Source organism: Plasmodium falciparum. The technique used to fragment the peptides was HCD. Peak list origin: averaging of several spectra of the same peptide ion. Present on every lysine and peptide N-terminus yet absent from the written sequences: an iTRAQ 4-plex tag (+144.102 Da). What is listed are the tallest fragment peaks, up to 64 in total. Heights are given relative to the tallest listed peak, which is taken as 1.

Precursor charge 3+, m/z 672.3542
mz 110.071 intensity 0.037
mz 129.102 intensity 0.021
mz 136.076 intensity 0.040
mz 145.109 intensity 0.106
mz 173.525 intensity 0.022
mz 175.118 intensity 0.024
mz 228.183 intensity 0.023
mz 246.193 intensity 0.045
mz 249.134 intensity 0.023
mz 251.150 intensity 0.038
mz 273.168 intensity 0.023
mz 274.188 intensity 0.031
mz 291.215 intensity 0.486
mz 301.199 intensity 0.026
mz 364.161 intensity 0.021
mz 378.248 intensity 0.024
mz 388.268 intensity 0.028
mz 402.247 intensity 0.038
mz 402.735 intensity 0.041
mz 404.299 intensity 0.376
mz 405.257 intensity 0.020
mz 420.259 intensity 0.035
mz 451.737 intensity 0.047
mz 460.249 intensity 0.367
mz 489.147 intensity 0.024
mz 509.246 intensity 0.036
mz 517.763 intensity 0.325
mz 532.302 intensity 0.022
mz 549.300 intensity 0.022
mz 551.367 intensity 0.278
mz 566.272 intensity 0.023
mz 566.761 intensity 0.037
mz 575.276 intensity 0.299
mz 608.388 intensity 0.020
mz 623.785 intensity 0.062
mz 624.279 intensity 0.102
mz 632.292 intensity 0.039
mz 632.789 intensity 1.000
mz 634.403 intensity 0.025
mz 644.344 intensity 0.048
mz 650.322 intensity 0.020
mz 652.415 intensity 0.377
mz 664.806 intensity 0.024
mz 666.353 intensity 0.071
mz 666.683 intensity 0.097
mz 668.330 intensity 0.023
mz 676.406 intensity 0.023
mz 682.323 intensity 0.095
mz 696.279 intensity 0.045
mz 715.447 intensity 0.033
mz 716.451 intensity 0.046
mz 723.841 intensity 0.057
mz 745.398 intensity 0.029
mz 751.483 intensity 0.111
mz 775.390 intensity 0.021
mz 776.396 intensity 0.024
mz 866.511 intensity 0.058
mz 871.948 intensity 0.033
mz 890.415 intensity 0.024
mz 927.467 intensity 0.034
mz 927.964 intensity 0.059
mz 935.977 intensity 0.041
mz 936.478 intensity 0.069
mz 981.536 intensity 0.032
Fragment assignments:
mz,ion
632.789,b8^2
291.215,y1
652.415,y4
404.299,y2
460.249,b5^2
517.763,b6^2
575.276,b7^2
551.367,y3
751.483,y5
145.109,cleaved tag
624.279,b8-17^2
666.683,p-17^3
682.323,b9^2
666.353,p-18^3
623.785,b8-18^2
866.511,y6
723.841,b10-18^2
451.737,b5-17^2
402.735,b4^2
566.761,b7-17^2
509.246,b6-17^2
871.948,y12^2
981.536,y7
274.188,y1-17
634.403,y4-18
273.168,b1
566.272,b7-18^2
676.406,b3
532.302,internal MKQ
First choice: QMKQDDDDVTFLK (0.99)
Formula: C79[13C]9H143N20[15N]3O28S | Intensity explained: 81% | Bonds covered: 11 of 12